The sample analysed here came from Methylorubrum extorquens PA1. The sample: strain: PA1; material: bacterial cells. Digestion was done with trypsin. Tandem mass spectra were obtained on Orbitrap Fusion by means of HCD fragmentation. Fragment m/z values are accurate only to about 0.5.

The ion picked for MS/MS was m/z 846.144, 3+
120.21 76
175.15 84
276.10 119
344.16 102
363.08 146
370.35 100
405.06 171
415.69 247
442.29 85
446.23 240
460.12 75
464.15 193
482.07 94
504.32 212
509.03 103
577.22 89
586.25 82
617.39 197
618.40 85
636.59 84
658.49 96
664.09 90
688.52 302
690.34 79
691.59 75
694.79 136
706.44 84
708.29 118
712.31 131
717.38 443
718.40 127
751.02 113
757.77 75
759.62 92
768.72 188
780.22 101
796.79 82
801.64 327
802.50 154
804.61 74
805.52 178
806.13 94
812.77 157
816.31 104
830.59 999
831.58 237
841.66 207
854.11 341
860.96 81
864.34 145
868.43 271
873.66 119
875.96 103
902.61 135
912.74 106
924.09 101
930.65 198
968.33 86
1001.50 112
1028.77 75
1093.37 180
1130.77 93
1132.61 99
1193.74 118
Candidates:
* RFNTVVLPPPATIEAEIAIVETR - 99%
Mods: none
Bonds covered: 11 of 22
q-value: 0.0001
Measured neutral mass: 2535.410 Da
Interpreted peaks: 120.21 -> imm(F) | 175.15 -> y1 | 276.10 -> y2 or a2 | 504.32 -> y4 | 617.39 -> y5 | 688.52 -> y6 | 717.38 -> b6 | 718.40 -> b6 13C | 759.62 -> b14-H2O^2 | 768.72 -> b14^2 | 801.64 -> y7 | 802.50 -> y7 13C | 805.52 -> y15^2 | 830.59 -> b7 | 831.58 -> b7 13C | 854.11 -> y16^2 | 868.43 -> b16^2 | 930.65 -> y8 | 1001.50 -> y9 | 1130.77 -> y10